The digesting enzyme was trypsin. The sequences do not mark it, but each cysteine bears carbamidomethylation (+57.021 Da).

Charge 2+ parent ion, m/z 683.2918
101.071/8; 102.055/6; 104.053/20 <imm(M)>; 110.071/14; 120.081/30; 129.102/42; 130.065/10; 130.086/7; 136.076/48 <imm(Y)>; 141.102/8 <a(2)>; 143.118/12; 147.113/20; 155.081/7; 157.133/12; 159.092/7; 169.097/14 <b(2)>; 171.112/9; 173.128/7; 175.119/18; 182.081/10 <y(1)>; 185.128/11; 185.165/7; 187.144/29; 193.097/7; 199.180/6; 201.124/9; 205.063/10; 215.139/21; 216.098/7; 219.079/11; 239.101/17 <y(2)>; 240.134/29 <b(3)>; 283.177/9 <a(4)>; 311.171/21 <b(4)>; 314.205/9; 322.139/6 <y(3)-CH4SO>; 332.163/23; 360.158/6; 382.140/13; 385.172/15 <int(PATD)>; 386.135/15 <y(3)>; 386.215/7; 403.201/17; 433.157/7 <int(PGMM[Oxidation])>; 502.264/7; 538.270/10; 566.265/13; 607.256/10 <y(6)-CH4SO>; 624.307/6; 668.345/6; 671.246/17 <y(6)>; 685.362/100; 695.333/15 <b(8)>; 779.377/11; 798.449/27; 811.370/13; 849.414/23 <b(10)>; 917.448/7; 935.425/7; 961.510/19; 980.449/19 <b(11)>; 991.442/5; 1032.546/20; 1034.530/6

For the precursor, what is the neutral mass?
Neutral mass = 2 × (m/z − 1.00728) = 1364.569 Da.

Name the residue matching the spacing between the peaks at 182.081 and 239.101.
gap=57.020; residue=glycine (G); residue mass=57.021

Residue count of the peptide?
Peptide length = 14 residues.

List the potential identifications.
APAAPATDPGMM[Oxidation]GY 98%

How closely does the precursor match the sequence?
With a calculated m/z of 683.2943, the error comes to -3.7 ppm.

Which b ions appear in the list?
b2, b3, b4, b8, b10 and b11.